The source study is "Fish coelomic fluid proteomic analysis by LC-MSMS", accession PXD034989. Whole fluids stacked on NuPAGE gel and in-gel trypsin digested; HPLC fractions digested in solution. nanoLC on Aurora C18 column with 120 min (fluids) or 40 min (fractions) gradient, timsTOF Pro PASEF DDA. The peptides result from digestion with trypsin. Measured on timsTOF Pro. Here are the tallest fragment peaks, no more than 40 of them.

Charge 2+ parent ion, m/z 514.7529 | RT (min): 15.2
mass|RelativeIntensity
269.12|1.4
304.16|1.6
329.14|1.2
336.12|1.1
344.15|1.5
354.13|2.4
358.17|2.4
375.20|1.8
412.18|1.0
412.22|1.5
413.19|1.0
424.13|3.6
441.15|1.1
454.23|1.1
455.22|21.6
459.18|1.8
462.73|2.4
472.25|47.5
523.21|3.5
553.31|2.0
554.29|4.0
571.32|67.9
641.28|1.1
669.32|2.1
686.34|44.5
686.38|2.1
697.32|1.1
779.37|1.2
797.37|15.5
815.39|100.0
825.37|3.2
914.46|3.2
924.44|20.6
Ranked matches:
#1 NVEDVPAER 99%
Modifications: none
Elemental formula: C42H69N13O17
Calculated mass: 1027.4934 Da
Error: -2.1 ppm
Explained intensity: 86%
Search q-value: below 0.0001
Marked peaks: y7 (815.39), y5 (571.32), y4 (472.25), y6 (686.34), y4-NH3 (455.22), y7-H2O (797.37), y5-NH3 (554.29), y8 (914.46), y3-NH3 (358.17), y6-NH3 (669.32), y5-H2O (553.31), y3 (375.20), y2 (304.16), internal-VED (344.15)